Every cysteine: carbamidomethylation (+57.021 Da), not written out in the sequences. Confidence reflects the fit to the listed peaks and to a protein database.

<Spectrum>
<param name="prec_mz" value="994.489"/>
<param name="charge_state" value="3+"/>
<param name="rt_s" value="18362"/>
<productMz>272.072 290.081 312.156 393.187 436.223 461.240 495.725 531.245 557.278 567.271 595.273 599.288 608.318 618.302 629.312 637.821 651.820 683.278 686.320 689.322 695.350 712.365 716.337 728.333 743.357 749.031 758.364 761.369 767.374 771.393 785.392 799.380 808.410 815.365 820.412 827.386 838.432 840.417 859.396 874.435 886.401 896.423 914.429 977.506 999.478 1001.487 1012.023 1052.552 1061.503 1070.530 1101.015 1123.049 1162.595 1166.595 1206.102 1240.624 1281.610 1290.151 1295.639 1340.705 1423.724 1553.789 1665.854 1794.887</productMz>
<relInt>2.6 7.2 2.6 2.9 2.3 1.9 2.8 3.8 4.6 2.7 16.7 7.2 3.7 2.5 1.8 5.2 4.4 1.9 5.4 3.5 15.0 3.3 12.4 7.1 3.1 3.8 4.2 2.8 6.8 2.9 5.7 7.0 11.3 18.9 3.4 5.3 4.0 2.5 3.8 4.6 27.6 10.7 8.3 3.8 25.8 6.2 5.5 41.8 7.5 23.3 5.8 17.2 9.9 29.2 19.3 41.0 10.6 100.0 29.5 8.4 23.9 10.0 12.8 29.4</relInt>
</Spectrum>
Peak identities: {"272.07": "b2-H2O", "290.08": "b2", "461.24": "y4", "557.28": "internal PASGML", "608.32": "y5", "695.35": "y6", "712.37": "y12++", "1012.02": "y17++", "1052.55": "y9", "1162.60": "y20++", "1166.60": "y10", "1206.10": "y21++", "1281.61": "y23-NH3++", "1290.15": "y23++", "1295.64": "y11", "1423.72": "y12", "1665.85": "y14", "1794.89": "y15"}
ID: ECIPASGMLEVELEKENPFLSFSQAR
Probability correct: 0.99
Alternative assignments: none in contention
PTMs: only the fixed ones
Molecular formula: C130H205N33O43S2
Intensity explained: 49%
Bond coverage: 14 of 25
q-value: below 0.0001
From protein: Glycerol-3-phosphate dehydrogenase (BN1205_049240, B9QNV3)
Protein's organism: Toxoplasma gondii
Observed mass: 2980.445 Da
Residues the ladder does not order: E1-C2, P4-A5, G7-L9, E10-V11, L13-E14, P18-L20, S23-R26

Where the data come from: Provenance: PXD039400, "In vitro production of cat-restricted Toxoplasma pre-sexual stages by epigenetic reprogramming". Species listed for the study: Homo sapiens and Toxoplasma gondii RH. Sample details: strain: RH AP2XII-1 mAID / AP2XI-2 mAID; material: infected human foreskin fibroblast cells; genotype: AP2XII-1 and AP2XI-2 conditional double knockdown (auxin-inducible degron); treatment: indole-3-acetic acid (AP2 depletion); time: 48 h; medium: DMEM with 10% fetal bovine serum. Protease used: trypsin. Which instrument? Q Exactive HF.